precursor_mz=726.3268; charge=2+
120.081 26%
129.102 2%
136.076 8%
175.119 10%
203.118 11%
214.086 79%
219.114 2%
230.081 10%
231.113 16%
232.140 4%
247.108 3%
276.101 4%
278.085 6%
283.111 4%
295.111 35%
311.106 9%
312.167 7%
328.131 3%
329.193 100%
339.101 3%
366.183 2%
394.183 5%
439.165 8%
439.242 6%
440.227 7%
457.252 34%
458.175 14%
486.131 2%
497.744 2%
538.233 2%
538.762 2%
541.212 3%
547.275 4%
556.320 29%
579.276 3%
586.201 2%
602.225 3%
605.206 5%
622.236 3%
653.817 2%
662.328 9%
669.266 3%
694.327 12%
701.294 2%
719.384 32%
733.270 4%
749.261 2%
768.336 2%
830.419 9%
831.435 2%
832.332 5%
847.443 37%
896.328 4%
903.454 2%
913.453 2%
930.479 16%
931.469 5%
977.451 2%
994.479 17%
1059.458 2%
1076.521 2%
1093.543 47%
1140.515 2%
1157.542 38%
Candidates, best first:
1) FM(ox)YM(ox)QYVQPGR (99%)
Chemical formula: C65H94N16O18S2 | Theoretical neutral mass: 1450.6373 Da | Bond coverage: 9 of 10 | From protein: RE13370p (Dmel\CG11370, Q9VNS3) | Order not fixed by the main ion series: F1-M2
Assigned peaks: 329.193 [y3]; 1093.543 [y9-CH4SO]; 1157.542 [y9]; 847.443 [y7]; 295.111 [b2]; 457.252 [y4]; 719.384 [y6]; 556.320 [y5]; 120.081 [immonium F]; 994.479 [y8]; 231.113 [b2-CH4SO]; 930.479 [y8-CH4SO]; 458.175 [b3]; 694.327 [precursor-CH4SO++]; 175.119 [y1]; 311.106 [internal M(ox)Y]; 830.419 [y7-NH3]; 439.165 [internal YM(ox)Q]; 136.076 [immonium Y]; 312.167 [y3-NH3]; 440.227 [y4-NH3]; 439.242 [y4-H2O]; 605.206 [b4]; 832.332 [b6-CH4SO]; 232.140 [y2]; 733.270 [b5]; 896.328 [b6]; 547.275 [y9-CH4SO++]; 283.111 [internal M(ox)Y-CO]; 276.101 [internal M(ox)Q]; 541.212 [b4-CH4SO]; 669.266 [b5-CH4SO]; 579.276 [y9++]; 602.225 [internal YM(ox)QY]; 1059.458 [b8-CH4SO]; 977.451 [y8-NH3]; 497.744 [y8++]; 586.201 [internal M(ox)YM(ox)Q]; 538.233 [internal M(ox)QYV]; 1140.515 [y9-NH3]

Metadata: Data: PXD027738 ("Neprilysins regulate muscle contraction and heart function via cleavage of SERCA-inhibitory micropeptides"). The sample material stems from Drosophila melanogaster. Larval homogenates in DDM lysis buffer; anti-GFP MicroBead pull-down; on-column reduction, alkylation and trypsin/LysC digestion; nano-RP C18 LC, 60 min gradient; Q Exactive Plus Orbitrap with HCD; label-free quantification. Conditions of this sample: material: third instar larvae; genotype: mef2-Gal4 > UAS-Nep4A::roGFP (muscle overexpression of GFP-tagged Nep4); treatment: bait: Nep4A::roGFP; extract: anti-GFP pull-down, on-bead tryptic digest. The sample was digested using trypsin.